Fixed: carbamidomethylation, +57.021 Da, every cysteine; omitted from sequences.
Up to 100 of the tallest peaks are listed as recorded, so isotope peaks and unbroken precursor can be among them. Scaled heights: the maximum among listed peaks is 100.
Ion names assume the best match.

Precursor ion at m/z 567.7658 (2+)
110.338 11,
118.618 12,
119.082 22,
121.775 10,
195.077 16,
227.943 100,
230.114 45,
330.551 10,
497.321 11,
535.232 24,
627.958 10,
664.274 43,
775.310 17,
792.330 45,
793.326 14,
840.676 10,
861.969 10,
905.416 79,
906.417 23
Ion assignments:
y4 535.232
y5 664.274
y6 792.330
y7 905.416
b2 230.114
y6-NH3 775.310
y6 isotope 793.326
y7 isotope 906.417
First choice: TQLQEACER
Chance of being right: 99%
Mods: only the fixed ones
Calculated mass: 1133.5135 Da
Mass error: +3.1 ppm
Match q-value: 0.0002

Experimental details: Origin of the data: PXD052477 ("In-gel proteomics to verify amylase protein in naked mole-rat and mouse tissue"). Organisms in this study: Mus musculus and Heterocephalus glaber. Sample details: extract: in-gel tryptic digest. Protein digestion was performed with trypsin. The instrument in this experiment was Orbitrap Exploris 480; ions were fragmented by HCD.